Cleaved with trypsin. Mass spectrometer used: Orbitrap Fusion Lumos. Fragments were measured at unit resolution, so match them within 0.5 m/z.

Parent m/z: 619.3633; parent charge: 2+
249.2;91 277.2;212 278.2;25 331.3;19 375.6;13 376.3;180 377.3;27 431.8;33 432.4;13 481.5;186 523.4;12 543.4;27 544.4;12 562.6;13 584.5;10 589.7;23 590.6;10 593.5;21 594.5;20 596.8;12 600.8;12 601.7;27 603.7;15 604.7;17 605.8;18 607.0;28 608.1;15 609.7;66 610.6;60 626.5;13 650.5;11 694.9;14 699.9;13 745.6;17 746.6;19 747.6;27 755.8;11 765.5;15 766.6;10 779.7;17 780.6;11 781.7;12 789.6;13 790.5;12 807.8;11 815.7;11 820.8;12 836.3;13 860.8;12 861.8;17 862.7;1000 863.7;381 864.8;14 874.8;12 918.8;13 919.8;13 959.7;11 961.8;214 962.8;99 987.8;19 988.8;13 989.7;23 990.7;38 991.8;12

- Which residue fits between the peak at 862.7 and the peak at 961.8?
  Observed 99.1, residue mass 99.1, matched to valine (V).

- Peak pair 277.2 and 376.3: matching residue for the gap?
  Taking the difference yields 99.1, in agreement with valine (V), residue mass 99.1.

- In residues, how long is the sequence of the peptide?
  It has 11 residues.

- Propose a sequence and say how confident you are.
  LYVPATILGYK, 0.99

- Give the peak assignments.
  y5+ 593.5 | y8+ 862.7 | y8++ 431.8 | y9+ 961.8 | y9++ 481.5 | b2+ 277.2 | b3+ 376.3 | y7-H2O+ 747.6 | a2+ 249.2 | b3+ isotope 377.3 | y8+ isotope 863.7 | y9+ isotope 962.8

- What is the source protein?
  Uncharacterized protein (SELMODRAFT_184773, D8T294), residues 9 to 19 (other genes whose proteins hold it: 1).

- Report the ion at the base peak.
  The peak at m/z 862.7 is assigned to y8+, which represents the last 8 residues (PATILGYK), charge 1+.